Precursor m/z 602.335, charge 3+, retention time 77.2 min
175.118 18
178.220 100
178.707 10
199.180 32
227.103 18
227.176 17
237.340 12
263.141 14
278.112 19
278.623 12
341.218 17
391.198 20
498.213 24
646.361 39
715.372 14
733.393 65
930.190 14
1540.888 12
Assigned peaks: y6 at 733.393, y5 at 646.361, a2 at 199.180, int LNY at 391.198, int NY at 278.112, y1 at 175.118, b2 at 227.176, b3 at 341.218
Proposed sequence: LLNYLLDNLSGTAK[+114.0429]R [highly likely, 90%]
PTMs: a diglycine remnant of ubiquitin on K14; Formula: C79H133N23O25; Share of listed intensity explained: 50%; Source protein: CCR4-NOT transcription complex subunit 6 (CNOT6, Q9ULM6); Residues whose order the peaks leave open: Y4-L9, G11-K14

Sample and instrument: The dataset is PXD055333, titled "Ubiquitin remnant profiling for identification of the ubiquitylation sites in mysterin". Species of origin: Homo sapiens. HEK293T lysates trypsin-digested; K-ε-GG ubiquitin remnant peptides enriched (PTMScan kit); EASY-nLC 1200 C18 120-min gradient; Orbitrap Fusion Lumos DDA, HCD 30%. Sample details: strain: HEK293T; material: cells; genotype: mysterin RING finger mutant (H4014N) overexpression; extract: K-ε-GG ubiquitin remnant peptide enrichment. Protease for the digest: trypsin. Fragment spectra were generated by HCD and measured on Orbitrap Fusion Lumos.